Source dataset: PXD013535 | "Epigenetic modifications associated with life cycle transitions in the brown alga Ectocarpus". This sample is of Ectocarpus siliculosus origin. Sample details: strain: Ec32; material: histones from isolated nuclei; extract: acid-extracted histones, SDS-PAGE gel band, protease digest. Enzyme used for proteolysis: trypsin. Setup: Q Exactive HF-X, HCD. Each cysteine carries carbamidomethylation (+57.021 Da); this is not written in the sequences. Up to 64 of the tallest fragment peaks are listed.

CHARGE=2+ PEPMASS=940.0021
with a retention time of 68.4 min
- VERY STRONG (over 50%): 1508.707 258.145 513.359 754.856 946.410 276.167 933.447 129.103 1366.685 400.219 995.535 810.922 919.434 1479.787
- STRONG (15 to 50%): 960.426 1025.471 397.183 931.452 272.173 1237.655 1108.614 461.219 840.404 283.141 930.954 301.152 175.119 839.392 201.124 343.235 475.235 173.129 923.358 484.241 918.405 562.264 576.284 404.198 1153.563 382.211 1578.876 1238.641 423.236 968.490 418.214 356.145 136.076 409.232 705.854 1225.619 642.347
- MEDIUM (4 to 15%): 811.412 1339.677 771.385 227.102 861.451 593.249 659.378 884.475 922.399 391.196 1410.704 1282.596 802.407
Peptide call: DGKVLEELGFYDPIRK 90%
PTMs: none
Calculated mass: 1877.9887 Da
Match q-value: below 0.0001
Protein's organism: Ectocarpus siliculosus
Measured neutral mass: 1877.990 Da
Residues whose order the peaks leave open: D1-K3, G9-D12, P13-K16
Peak labels: y4 = 513.359, y8 = 995.535, y9 = 1108.614, y10 = 1237.655, y11 = 1366.685, y12 = 1479.787, y13 = 1578.876, b3 = 301.152, b4 = 400.219, b6 = 642.347, b7 = 771.385, b8 = 884.475, y1-H2O = 129.103, b3-H2O = 283.141, b4-H2O = 382.211, immonium Y = 136.076
Probably mixed in: SIGLPEEKWFVSDDTR, charge 2, m/z 939.97; its peaks: y1 = 175.119, b2 = 201.124, b3 = 258.145, y2 = 276.167, y3 = 391.196, y7 = 839.392, y8 = 1025.471, y9 = 1153.563, y12 = 1508.707